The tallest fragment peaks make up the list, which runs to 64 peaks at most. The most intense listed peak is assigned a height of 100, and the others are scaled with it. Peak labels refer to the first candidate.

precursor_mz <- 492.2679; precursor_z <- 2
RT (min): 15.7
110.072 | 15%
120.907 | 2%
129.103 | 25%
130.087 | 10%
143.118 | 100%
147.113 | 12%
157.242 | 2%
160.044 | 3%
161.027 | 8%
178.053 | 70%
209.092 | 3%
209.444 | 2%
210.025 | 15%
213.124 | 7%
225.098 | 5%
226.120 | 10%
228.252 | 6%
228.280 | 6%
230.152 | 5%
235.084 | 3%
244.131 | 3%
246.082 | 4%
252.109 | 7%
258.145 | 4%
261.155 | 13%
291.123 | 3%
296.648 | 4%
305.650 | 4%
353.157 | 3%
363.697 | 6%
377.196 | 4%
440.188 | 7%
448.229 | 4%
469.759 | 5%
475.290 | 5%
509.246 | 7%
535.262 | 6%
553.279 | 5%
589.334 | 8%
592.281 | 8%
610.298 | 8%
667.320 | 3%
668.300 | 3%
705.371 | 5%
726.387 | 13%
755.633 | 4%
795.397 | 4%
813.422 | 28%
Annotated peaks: 147.11 (y1 +K); 261.16 (y2 +N); 475.29 (y4 +TI); 589.33 (y5 +N); 726.39 (y6 +H); 363.70 (y6 2+); 813.42 (y7 +S); 258.15 (b2 +[Carbamidomethyl]-IS); 509.25 (b4 +HN); 610.30 (b5 +T); 305.65 (b5 2+); 129.10 (y1-H2O); 130.09 (y1-NH3); 244.13 (y2-NH3); 377.20 (b3-H2O); 592.28 (b5-H2O); 296.65 (b5-H2O 2+); 705.37 (b6-H2O); 143.12 (a1); 230.15 (a2); 225.10 (internal SH); 252.11 (internal HN); 353.16 (internal HNT); 440.19 (internal SHNT); 110.07 (H immonium)
Likeliest peptide: [Carbamidomethyl]-ISHNTINK
How sure: high
PTMs: carbamidomethylation on the N-terminus | Formula: C41H70N14O14 | Calculated monoisotopic mass: 982.5196 Da | Share of listed intensity explained: 64%

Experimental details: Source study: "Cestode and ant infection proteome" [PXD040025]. Sample origin: Temnothorax nylanderi. Digestion of the proteins employed trypsin. Fragment spectra were generated by HCD and measured on Q Exactive HF.